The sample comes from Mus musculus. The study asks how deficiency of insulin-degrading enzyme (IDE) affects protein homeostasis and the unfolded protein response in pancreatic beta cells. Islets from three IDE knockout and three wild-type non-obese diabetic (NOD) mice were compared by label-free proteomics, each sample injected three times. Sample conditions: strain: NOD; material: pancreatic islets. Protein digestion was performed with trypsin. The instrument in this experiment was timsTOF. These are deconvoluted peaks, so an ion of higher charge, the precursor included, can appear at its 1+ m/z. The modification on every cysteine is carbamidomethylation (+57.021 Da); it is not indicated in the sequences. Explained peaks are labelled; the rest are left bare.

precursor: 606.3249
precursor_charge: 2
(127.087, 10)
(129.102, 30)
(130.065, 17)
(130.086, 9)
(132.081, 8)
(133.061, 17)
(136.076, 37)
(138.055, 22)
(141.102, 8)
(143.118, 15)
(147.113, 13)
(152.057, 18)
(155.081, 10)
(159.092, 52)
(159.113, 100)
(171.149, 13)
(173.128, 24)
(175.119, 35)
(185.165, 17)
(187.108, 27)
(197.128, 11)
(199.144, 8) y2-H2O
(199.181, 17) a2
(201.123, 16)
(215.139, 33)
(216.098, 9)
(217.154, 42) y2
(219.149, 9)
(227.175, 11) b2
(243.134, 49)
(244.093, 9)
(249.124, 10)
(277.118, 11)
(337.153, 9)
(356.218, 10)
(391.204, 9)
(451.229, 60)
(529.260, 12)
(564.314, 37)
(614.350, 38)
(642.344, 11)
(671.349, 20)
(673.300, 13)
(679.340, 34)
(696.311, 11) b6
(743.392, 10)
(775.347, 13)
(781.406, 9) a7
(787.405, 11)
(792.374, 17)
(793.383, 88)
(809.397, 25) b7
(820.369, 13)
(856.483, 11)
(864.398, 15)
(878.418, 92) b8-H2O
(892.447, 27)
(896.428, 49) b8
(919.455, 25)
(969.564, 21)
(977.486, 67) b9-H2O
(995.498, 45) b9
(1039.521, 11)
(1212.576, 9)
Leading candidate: LLHDCGLSVVV
Probability correct: 0.99
PTMs: only the fixed ones; Bonds covered: 5 of 10; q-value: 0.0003; From protein: Amine oxidase [flavin-containing] B (Maob, Q8BW75); Protein's organism: Mus musculus; Observed mass: 1210.635 Da; Specificity: one end was not made by the enzyme